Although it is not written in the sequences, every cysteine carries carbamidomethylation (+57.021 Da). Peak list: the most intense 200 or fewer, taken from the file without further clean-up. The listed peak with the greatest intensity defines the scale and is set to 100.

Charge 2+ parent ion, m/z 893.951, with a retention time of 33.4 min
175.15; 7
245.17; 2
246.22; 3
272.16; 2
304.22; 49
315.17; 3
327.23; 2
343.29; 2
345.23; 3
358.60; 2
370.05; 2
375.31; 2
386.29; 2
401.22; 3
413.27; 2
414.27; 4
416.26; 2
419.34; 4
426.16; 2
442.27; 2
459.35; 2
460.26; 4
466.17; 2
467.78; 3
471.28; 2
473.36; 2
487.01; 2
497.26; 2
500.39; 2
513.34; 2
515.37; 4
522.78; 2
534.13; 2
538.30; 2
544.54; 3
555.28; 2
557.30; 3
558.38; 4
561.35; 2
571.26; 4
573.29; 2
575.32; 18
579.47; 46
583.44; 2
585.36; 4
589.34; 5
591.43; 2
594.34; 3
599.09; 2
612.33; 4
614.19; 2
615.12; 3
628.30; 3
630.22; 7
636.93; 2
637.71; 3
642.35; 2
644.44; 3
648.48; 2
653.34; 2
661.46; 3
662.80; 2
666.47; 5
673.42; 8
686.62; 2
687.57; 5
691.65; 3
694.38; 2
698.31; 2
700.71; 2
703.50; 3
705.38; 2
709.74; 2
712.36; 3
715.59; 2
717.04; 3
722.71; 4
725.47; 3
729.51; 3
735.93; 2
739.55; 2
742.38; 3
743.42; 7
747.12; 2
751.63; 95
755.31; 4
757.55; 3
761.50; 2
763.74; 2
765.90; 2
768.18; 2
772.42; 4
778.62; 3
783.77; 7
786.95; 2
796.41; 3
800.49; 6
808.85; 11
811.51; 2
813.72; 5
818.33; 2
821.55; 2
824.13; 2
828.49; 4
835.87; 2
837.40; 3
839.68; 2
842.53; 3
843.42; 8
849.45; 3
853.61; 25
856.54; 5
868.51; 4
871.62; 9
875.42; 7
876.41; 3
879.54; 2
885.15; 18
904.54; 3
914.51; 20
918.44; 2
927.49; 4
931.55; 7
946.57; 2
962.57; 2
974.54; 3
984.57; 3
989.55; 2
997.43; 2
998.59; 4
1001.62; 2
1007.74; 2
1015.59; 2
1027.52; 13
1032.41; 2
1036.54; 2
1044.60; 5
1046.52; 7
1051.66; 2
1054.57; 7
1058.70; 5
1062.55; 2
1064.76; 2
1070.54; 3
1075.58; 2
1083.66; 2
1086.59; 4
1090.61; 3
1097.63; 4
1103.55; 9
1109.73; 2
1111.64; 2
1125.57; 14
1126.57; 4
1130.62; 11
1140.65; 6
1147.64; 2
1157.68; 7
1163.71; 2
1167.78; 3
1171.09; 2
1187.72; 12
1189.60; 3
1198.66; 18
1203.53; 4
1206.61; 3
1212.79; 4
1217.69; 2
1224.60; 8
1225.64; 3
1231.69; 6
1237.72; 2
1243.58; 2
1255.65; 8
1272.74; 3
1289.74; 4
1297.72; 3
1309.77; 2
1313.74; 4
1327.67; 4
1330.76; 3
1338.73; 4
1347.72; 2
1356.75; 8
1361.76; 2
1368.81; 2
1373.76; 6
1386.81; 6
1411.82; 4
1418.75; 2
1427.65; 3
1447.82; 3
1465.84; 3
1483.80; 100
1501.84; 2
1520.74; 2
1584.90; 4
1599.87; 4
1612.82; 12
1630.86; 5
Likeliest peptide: AVDGATDLIAAVDRDER [confident]
Molecular formula: C73H123N23O29 | Monoisotopic mass: 1785.8857 Da | Share of listed intensity explained: 48% | Bond coverage: 15 of 16 | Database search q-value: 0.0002 | Residues whose order the peaks leave open: A1-V2
Peak identities:
y1: 175.15
y2: 304.22
y4: 575.32
y8: 931.55
y9: 1044.60
y10: 1157.68
y10++: 579.47
y11: 1272.74
y12: 1373.76
y14++: 751.63
y15++: 808.85
b4: 343.29
b5: 414.27
b6: 515.37
b7: 630.22
b8: 743.42
b9: 856.54
b10: 927.49
b11: 998.59
b12: 1097.63
b14: 1368.81
b15: 1483.80
b16: 1612.82
y3-H2O: 401.22
y4-H2O: 557.30
y6-NH3: 772.42
y7-NH3: 843.42
y8-NH3: 914.51
y9-NH3: 1027.52
y10-NH3: 1140.65
y11-NH3: 1255.65
y12-NH3: 1356.75
b7-H2O: 612.33
b8-H2O: 725.47
b15-H2O: 1465.84
a4: 315.17
a5: 386.29
precursor-H2O++: 885.15

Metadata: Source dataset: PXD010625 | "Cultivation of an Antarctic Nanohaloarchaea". The sample: run type: fraction series; organism: Candidatus Nanohaloarchaeum antarcticus with Halorubrum lacusprofundi (enrichment co-culture); material: cells (whole cell protein extract); extract: SDS-PAGE gel slice, in-gel trypsin digest; fraction: gel slice 95-175 kDa. Enzyme: trypsin. Data acquired on Orbitrap Fusion Lumos. Expect fragment mass errors of up to 0.5 m/z.